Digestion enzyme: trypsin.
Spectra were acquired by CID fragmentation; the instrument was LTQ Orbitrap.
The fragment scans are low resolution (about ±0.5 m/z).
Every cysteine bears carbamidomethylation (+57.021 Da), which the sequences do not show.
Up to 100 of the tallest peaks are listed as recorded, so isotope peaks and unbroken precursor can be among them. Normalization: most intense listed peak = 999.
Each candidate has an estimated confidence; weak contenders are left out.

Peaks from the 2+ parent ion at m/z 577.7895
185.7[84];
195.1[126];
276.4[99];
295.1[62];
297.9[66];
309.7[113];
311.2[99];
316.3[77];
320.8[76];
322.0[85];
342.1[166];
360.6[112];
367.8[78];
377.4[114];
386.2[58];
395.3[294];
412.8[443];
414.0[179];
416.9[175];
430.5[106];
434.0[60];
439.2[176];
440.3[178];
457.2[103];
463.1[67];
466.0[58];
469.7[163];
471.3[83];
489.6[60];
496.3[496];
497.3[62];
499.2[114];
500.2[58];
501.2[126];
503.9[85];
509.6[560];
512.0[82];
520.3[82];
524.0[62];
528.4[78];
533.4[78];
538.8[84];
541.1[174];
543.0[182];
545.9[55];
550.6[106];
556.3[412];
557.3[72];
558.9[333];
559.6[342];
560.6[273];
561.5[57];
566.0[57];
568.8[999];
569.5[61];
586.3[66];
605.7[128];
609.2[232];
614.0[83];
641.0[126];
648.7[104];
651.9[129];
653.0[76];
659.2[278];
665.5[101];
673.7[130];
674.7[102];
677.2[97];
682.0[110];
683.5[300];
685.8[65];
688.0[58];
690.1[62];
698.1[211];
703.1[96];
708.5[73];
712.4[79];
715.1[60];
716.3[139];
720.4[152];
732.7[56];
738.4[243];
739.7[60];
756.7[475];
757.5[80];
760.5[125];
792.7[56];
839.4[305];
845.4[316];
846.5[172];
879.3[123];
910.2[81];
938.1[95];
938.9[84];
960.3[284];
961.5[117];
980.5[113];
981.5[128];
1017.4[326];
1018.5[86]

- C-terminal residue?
  The residue is arginine (R).

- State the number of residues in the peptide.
  Length: 10 residues.

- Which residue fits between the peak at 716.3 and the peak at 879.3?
  Gap of 163.0 observed, consistent with residue mass 163.1 for tyrosine (Y).

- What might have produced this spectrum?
  1) DTVTEIGYTR, probability 99%

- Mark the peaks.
  316.3 = b3+, 439.2 = y3+, 469.7 = y8++, 496.3 = y4+, 497.3 = y4+ isotope, 520.3 = y9++, 568.8 = precursor-H2O++, 609.2 = y5+, 659.2 = b6+, 716.3 = b7+, 720.4 = y6-H2O+, 738.4 = y6+, 839.4 = y7+, 879.3 = b8+, 980.5 = b9+